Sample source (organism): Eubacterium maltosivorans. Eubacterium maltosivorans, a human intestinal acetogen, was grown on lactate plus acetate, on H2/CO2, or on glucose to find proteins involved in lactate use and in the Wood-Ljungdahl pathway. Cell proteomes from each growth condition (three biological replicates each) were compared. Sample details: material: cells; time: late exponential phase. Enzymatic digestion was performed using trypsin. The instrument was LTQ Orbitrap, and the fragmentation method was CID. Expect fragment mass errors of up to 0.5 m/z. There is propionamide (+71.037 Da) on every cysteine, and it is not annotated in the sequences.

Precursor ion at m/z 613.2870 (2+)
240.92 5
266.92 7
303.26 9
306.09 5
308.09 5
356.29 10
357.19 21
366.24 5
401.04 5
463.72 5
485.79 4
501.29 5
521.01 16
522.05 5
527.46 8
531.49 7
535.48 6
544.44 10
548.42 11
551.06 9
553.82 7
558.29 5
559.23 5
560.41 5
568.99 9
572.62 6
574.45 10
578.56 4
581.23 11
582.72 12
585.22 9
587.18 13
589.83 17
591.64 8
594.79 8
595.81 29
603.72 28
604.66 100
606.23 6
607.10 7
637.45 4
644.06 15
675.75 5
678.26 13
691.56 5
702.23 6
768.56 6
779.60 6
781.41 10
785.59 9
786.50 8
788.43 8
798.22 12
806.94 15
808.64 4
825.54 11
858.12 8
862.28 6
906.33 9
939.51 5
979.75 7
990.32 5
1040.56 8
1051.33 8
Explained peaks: 303.26 y2; 825.54 y6; 939.51 y7; 1040.56 y8; 521.01 y8 2+; 548.42 b5; 906.33 b8-NH3; 678.26 y5 or b6-NH3; 604.66 precursor-H2O 2+
Possible sequences:
1. ANTNFM(ox)DLQR	99%
PTMs: oxidation on M6 | Calculated mass: 1224.5557 Da | Precursor mass error: +3.0 ppm | Intensity explained: 28% | Bond coverage: 5 of 9 | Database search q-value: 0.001 | Source protein: LemA family protein (CPZ25_016500, A0A4P9CB78)